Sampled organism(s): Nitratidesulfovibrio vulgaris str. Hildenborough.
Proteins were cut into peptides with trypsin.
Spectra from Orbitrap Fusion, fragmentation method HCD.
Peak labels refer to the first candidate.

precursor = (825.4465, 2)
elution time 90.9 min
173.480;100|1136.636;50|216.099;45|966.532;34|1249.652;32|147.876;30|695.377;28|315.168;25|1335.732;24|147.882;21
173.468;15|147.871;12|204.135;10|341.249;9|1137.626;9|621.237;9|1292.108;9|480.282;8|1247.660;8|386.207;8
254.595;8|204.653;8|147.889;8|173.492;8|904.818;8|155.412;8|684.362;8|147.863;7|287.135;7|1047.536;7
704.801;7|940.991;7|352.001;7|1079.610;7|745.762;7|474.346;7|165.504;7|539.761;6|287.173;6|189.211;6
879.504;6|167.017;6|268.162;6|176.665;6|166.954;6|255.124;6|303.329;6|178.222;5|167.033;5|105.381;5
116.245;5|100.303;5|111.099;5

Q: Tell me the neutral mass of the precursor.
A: Applying (m/z − 1.00728) × 2 yields 1648.878 Da.

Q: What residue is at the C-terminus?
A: K = lysine.

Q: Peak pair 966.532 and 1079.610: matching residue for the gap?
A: A gap of 113.078 fits leucine or isoleucine (L/I), residue mass 113.084.

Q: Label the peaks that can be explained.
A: 204.135: y2; 216.099: b3; 287.173: a4; 315.168: b4; 386.207: b5; 480.282: y4; 684.362: b8; 695.377: y6; 879.504: y8; 966.532: y9; 1079.610: y10; 1136.636: y11; 1247.660: y12-NH3; 1335.732: y13

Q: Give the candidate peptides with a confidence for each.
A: SGAVAQGLSAINTYLGK
Estimated confidence: 0.99